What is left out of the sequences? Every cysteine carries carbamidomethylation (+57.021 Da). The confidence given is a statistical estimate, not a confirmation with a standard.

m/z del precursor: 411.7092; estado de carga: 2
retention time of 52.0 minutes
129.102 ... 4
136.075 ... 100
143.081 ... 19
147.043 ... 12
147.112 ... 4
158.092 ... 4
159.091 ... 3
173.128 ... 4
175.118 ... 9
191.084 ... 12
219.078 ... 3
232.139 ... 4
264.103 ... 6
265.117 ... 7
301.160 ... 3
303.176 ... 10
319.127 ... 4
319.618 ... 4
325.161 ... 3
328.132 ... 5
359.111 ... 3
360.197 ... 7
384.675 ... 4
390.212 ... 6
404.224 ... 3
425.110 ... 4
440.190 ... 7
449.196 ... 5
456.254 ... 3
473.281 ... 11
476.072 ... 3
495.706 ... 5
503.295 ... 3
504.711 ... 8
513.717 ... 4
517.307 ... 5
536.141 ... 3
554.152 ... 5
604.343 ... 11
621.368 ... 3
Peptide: SMTLGWK, 75%
Assignments:
y1-H2O	129.102
y1	147.112
immonium W	159.091
a2	191.084
b2	219.078
y3	390.212
y4	503.295
y5	604.343

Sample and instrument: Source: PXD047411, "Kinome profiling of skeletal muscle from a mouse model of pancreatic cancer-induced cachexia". Organism of origin: Mus musculus. The study examines how pancreatic cancer-induced cachexia changes the active kinome of skeletal muscle. Mice received orthotopic pancreatic cancer cells or a sham surgery. Quadriceps muscle was collected when tumour-bearing mice showed cachexia and was profiled by kinase inhibitor bead enrichment and LC-MS/MS. The sample: strain: C57BL/6J; material: quadriceps muscle; extract: multiplexed kinase inhibitor bead enrichment. The protease used was trypsin. The spectra come from Q Exactive HF, and fragmentation was by HCD.